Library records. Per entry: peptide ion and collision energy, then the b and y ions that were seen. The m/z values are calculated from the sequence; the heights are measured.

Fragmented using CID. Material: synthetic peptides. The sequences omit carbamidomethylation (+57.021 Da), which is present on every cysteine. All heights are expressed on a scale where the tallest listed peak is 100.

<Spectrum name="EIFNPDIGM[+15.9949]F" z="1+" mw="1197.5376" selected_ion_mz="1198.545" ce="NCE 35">
<moz>483.227 504.245 598.254 695.307 716.325 809.350 829.409 886.430 956.418 1033.466</moz>
<rel>4 3 2 100 10 33 40 9 19 35</rel>
<label>"y4" "b4" "y5" "y6" "b6" "y7" "b7" "b8" "y8" "b9"</label>
</Spectrum>

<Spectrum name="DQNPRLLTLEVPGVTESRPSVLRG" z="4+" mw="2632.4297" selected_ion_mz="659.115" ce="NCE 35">
<moz>244.093 436.259 452.253 469.756 485.276 526.298 528.290 551.304 565.984 590.820 599.667 600.838 611.290 628.378 629.349 637.362 640.354 669.360 677.875 688.880 717.391 727.410 759.441 766.925 784.479 791.931 797.455 817.449 837.458 848.473 898.997 938.505 1180.632 1279.700</moz>
<rel>2 1 30 1 3 4 2 3 5 10 4 4 1 2 5 2 45 1 100 2 1 11 5 2 3 17 4 2 4 4 5 2 1 3</rel>
<label>"b2" "y8(2+)" "y13(3+)" "b8(2+)" "y14(3+)" "b9(2+)" "y15(3+)" "y10(2+)" "y16(3+)" "b10(2+)" "y17(3+)" "y11(2+)" "b5" "y6" "y12(2+)" "y18(3+)" "b11(2+)" "b18(3+)" "y13(2+)" "b12(2+)" "b13(2+)" "y14(2+)" "y21(3+)" "b14(2+)" "y7" "y15(2+)" "y22(3+)" "b15(2+)" "b7" "y16(2+)" "y17(2+)" "b8" "b10" "b11"</label>
</Spectrum>

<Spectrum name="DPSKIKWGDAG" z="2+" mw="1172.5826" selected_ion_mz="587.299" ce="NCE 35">
<moz>213.087 300.119 428.214 437.743 456.751 481.259 505.204 514.264 529.785 541.298 549.783 633.299 669.393 746.383 855.472 874.478 912.494 961.510 1027.521</moz>
<rel>2 2 3 4 7 13 10 13 100 10 16 9 4 13 2 4 1 3 1</rel>
<label>"b2" "b3" "b4" "y8(2+)" "b8(2+)" "y9(2+)" "y5" "b9(2+)" "y10(2+)" "b5" "b10(2+)" "y6" "b6" "y7" "b7" "y8" "b8" "y9" "b9"</label>
</Spectrum>

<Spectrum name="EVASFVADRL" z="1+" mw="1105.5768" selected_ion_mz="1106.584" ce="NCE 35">
<moz>387.187 403.230 474.267 534.256 573.336 633.324 704.361 720.404 807.436 819.388 878.473 975.489 977.541</moz>
<rel>3 2 4 6 6 6 4 8 8 2 7 100 74</rel>
<label>"b4" "y3" "y4" "b5" "y5" "b6" "b7" "y6" "y7" "b8" "y8" "b9" "y9"</label>
</Spectrum>

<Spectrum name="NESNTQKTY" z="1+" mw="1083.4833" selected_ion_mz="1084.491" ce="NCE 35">
<moz>411.224 445.168 539.282 546.215 640.330 674.274 754.373 802.369 841.405 903.417 970.448</moz>
<rel>8 3 5 12 16 19 6 20 39 100 5</rel>
<label>"y3" "b4" "y4" "b5" "y5" "b6" "y6" "b7" "y7" "b8" "y8"</label>
</Spectrum>

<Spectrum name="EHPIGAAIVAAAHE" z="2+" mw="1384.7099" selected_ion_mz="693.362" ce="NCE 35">
<moz>267.109 285.119 355.695 356.156 364.162 426.732 427.194 444.751 455.243 477.246 480.269 498.231 515.788 534.267 551.306 560.311 597.299 605.304 619.836 628.841 676.341 710.383 781.420 789.425 852.457 888.494 909.479 959.531 1022.563 1030.568 1101.605 1119.616</moz>
<rel>17 4 1 2 2 1 4 2 1 4 1 7 4 3 2 19 8 4 13 7 8 6 8 3 4 3 21 3 5 3 7 100</rel>
<label>"b2" "y2" "y7(2+)" "y3" "b3" "y9(2+)" "y4" "b9(2+)" "y10(2+)" "b4" "b10(2+)" "y5" "b11(2+)" "b5" "b12(2+)" "y12(2+)" "y6" "b6" "b13(2+)" "y13(2+)" "b7" "y7" "y8" "b8" "y9" "b9" "y10" "b10" "y11" "b11" "b12" "y12"</label>
</Spectrum>

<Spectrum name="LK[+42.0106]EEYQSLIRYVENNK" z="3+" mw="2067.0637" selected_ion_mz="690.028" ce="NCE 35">
<moz>284.197 375.199 413.239 518.283 542.282 618.341 682.370 763.902 828.423 892.944 977.997</moz>
<rel>7 1 3 1 1 3 2 9 19 100 8</rel>
<label>"b2" "y3" "b3" "y8(2+)" "b4" "y10(2+)" "y11(2+)" "y12(2+)" "y13(2+)" "y14(2+)" "y15(2+)"</label>
</Spectrum>

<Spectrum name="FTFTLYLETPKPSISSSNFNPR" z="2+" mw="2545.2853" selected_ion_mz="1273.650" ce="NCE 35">
<moz>533.283 610.324 667.347 715.873 734.358 766.397 773.387 821.390 886.471 887.460 908.422 968.992 1015.513 1021.506 1025.534 1076.058 1081.046 1108.538 1116.561 1149.592 1200.116 1205.591 1333.686 1430.739 1531.786 1638.878 1660.829 1773.913 1936.976</moz>
<rel>1 2 1 2 2 2 3 5 5 3 14 5 2 5 2 4 3 2 5 4 2 56 4 100 43 2 25 17 9</rel>
<label>"y4" "b5" "y12(2+)" "y13(2+)" "y6" "y14(2+)" "b6" "y7" "b7" "y16(2+)" "y8" "y17(2+)" "b8" "y9" "y18(2+)" "y19(2+)" "b19(2+)" "y10" "b9" "y20(2+)" "y21(2+)" "y11" "y12" "y13" "y14" "b14" "y15" "y16" "y17"</label>
</Spectrum>